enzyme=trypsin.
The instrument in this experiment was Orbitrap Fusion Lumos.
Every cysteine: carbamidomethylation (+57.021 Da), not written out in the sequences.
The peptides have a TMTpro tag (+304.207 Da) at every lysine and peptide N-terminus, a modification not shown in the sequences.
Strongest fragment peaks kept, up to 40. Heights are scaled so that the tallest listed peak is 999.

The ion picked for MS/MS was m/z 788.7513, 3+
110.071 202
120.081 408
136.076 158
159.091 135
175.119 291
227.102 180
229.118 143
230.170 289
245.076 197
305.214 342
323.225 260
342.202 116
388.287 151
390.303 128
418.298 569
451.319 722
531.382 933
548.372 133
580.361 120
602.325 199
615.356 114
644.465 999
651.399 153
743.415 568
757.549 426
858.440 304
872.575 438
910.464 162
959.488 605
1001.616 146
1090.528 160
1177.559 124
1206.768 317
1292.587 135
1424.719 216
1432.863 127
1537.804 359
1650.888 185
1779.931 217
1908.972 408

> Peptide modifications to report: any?
The answer is no.

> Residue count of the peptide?
The peptide is 19 residues long.

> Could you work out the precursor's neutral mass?
It is 2363.232 Da, since (m/z − 1.00728) × 3 gives that value.

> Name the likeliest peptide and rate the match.
IIILDEADSMTDGAQQALR
Match confidence: 0.99

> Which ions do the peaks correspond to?
- y1, 175.119
- int. LD, 229.118
- int. DE, 245.076
- whole tag, 305.214
- int. ILD, 342.202
- a1, 390.303
- b1, 418.298
- b2, 531.382
- y5, 615.356
- b3, 644.465
- y7, 743.415
- b4, 757.549
- y8, 858.440
- b5, 872.575
- y9, 959.488
- b6, 1001.616
- y10, 1090.528
- y11, 1177.559
- y12, 1292.587

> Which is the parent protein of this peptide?
Replication factor C subunit 2 (Rfc2, Q9WUK4), residues 132 to 150.

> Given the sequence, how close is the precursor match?
The deviation from the calculated m/z of 788.7515 is -0.3 ppm.

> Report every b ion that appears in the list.
b1, b2, b3, b4, b5 and b6.

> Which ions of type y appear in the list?
y1, y5, y7, y8, y9, y10, y11 and y12.